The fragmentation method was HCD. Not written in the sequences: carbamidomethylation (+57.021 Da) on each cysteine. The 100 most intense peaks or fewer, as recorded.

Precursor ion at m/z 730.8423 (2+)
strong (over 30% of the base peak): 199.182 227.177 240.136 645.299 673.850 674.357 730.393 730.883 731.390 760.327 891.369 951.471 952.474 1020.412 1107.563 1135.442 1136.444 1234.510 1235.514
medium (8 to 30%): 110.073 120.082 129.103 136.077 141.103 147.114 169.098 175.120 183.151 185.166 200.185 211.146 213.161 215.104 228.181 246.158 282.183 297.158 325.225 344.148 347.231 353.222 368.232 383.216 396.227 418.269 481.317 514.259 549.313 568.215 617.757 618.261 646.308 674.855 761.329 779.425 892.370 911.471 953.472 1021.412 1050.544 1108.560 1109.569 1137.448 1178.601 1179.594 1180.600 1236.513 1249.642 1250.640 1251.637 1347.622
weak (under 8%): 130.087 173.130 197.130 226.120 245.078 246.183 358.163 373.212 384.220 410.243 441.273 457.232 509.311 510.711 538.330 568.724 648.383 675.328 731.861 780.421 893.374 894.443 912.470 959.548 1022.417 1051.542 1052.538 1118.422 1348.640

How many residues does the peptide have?
Number of residues: 12.

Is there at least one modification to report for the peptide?
No, nothing to report.

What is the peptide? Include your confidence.
ILVDEMDMMHAR - 99%

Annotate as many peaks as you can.
- 175.120: y1
- 246.158: y2
- 383.216: y3
- 514.259: y4
- 645.299: y5
- 760.327: y6
- 891.369: y7
- 1020.412: y8
- 510.711: y8^2
- 1135.442: y9
- 1234.510: y10
- 617.757: y10^2
- 227.177: b2
- 441.273: b4
- 1118.422: y9-NH3
- 199.182: a2
- 185.166: internal-LV-CO
- 213.161: internal-LV
- 215.104: internal-VD
- 245.078: internal-DE
- 344.148: internal-VDE
- 457.232: internal-LVDE
- 110.073: immonium H
- 200.185: a2 M+1
- 228.181: b2 M+1
- 384.220: y3 M+1
- 618.261: y10^2 M+1
- 646.308: y5 M+1
- 761.329: y6 M+1
- 892.370: y7 M+1
- 893.374: y7 M+2
- 1021.412: y8 M+1
- 1022.417: y8 M+2
- 1136.444: y9 M+1
- 1137.448: y9 M+2
- 1235.514: y10 M+1
- 1236.513: y10 M+2

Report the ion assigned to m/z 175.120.
What appears at m/z 175.120 is y1, namely the last residue (R), charge 1+.

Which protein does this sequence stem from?
IQ domain-containing protein N (IQCN, Q9H0B3), residues 94 to 105.

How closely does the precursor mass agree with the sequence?
Theoretical m/z = 730.8384, thus error = +5.4 ppm.